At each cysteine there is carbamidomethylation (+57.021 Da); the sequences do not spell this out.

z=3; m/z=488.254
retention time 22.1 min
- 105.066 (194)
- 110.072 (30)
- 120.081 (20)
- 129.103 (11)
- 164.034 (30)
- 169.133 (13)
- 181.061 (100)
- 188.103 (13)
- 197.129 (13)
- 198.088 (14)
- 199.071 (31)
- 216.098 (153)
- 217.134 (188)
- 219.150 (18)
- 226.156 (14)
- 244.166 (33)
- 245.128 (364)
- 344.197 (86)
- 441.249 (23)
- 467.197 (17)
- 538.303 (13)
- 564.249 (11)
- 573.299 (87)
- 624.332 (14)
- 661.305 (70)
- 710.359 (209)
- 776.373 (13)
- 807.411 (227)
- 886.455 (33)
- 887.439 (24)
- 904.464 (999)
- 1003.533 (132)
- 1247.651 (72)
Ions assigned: y2 +PK 244.166; y6 573.299; y7 +H 710.359; y8 +P 807.411; y9 +P 904.464; y10 +V 1003.533; y12 +PF 1247.651; y12²⁺ 624.332; b2 +SQ 216.098; y1-H2O 129.103; y2-H2O 226.156; y9-H2O 886.455; y9-NH3 887.439; b2-H2O 198.088; b2-NH3 199.071; a2 188.103; internal VP-CO 169.133; internal VP 197.129; internal PF-CO 217.134; internal PF 245.128; internal PFV 344.197; internal PFVP 441.249; internal PFVPP 538.303; internal PHAGSN 564.249; Imm-H 110.072; Imm-F 120.081
Proposed sequence: SQPFVPPHAGSNPK
Posterior probability: 99%
Mods: none; Calculated mass: 1461.7365 Da; Backbone bonds with an ion: 7 of 13; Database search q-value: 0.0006; Protein match: PiggyBac transposable element-derived protein domain-containing protein (GSPATT00012475001, A0D1N4); Position in protein: 302-315

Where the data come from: The sample was prepared from Paramecium tetraurelia. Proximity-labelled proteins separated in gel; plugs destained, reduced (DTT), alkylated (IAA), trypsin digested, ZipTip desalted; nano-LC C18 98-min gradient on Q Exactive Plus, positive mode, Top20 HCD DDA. Digestion enzyme: trypsin.